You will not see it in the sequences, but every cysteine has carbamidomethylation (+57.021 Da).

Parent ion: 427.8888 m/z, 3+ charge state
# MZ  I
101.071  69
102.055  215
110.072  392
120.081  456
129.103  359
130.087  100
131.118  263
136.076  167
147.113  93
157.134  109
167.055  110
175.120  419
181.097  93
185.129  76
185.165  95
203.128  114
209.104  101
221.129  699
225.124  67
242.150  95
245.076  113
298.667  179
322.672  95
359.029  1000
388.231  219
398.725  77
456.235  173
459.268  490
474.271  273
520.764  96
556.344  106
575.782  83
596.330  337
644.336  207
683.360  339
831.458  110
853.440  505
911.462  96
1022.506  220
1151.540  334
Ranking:
  LQEDLSHAVNR, probability 0.99
Formula: C53H88N18O19
Calculated mass: 1280.6473 Da
Precursor error: -2.1 ppm
Matched intensity: 43%
Neutral mass: 1280.645 Da
Fragment assignments:
mz,ion
101.071,Imm-Q
102.055,Imm-E
110.072,Imm-H
175.120,y_1
225.124,b_2-NH3
242.150,b_2
298.667,y_5 2+
388.231,y_3
398.725,y_7 2+
456.235,y_8 2+
459.268,y_4
520.764,y_9 2+
575.782,y_10-H2O 2+
596.330,y_5
683.360,y_6
911.462,y_8
1022.506,y_9-H2O
1151.540,y_10-NH3

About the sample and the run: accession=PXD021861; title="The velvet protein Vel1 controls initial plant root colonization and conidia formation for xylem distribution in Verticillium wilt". The sample under study is from Verticillium dahliae JR2. Sample details: strain: JR2; material: mycelium; medium: potato dextrose medium; time: 72 h growth; extract: GFP-Trap affinity pull-down. Digestion: trypsin. MS/MS acquired on Q Exactive HF. Peaks come from MaxQuant's processed lists, in which most multiply charged fragments are given as 1+.